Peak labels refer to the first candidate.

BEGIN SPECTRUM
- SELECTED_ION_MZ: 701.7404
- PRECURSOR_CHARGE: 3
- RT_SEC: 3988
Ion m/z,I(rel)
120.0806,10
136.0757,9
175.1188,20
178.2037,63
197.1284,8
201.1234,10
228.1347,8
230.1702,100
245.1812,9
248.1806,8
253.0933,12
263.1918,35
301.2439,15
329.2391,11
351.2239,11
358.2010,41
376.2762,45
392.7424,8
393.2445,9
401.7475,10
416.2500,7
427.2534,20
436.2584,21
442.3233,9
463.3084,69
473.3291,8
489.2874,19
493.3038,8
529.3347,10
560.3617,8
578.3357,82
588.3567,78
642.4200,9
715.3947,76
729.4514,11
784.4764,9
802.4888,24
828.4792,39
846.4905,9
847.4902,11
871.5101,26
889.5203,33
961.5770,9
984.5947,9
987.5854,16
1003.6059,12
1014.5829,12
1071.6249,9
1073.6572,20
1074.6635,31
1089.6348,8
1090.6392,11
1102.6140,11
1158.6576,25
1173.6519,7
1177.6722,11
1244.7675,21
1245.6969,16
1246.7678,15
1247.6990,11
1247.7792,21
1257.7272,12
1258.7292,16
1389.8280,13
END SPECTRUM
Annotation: 376.2762 = y1+ | 463.3084 = y2+ | 578.3357 = y3+ | 715.3947 = y4+ | 358.2010 = y4++ | 828.4792 = y5+ | 1014.5829 = y7+ | 489.2874 = b3+ | 588.3567 = b4+ | 802.4888 = b6+ | 889.5203 = b7+ | 1089.6348 = b9+ | 784.4764 = b6-H2O+ | 871.5101 = b7-H2O+ | 984.5947 = b8-H2O+ | 1071.6249 = b9-H2O+ | 1158.6576 = b10-H2O+ | 1257.7272 = b11-H2O+ | 560.3617 = a4+ | 201.1234 = TV internal | 253.0933 = HD internal | 230.1702 = tag ion | 1090.6392 = b9+ 13C | 1258.7292 = b11-H2O+ 13C
ID: [+229.1629]-GTTVITSLSSVLHDSK[+229.1629] (99%)
Modifications: a TMT 6/10/11-plex tag on the N-terminus and a TMT 6/10/11-plex tag on K16
Chemical formula: C86[13C]8H161N21[15N]2O30
Calculated monoisotopic mass: 2102.1989 Da
Intensity explained: 57%
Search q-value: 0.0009
Protein: Cytochrome P450 2C29 (Cyp2c29, Q64458)
Residues: 384-399
Taxon: Mus musculus
Observed mass: 2102.199 Da

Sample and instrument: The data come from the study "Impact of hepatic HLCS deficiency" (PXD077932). Source species: Mus musculus. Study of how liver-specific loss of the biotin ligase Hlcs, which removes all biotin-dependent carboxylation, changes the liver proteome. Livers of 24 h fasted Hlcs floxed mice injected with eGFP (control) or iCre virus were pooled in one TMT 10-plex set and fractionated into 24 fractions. The sample: run type: fraction series; material: liver; genotype: Hlcs floxed; time: 24 h fasted; tmt mix: eGFP-injected control and iCre-injected Hlcs liver knockout; fraction: 24. For digestion, trypsin was used. How were the spectra acquired? On Orbitrap Fusion Lumos, using HCD.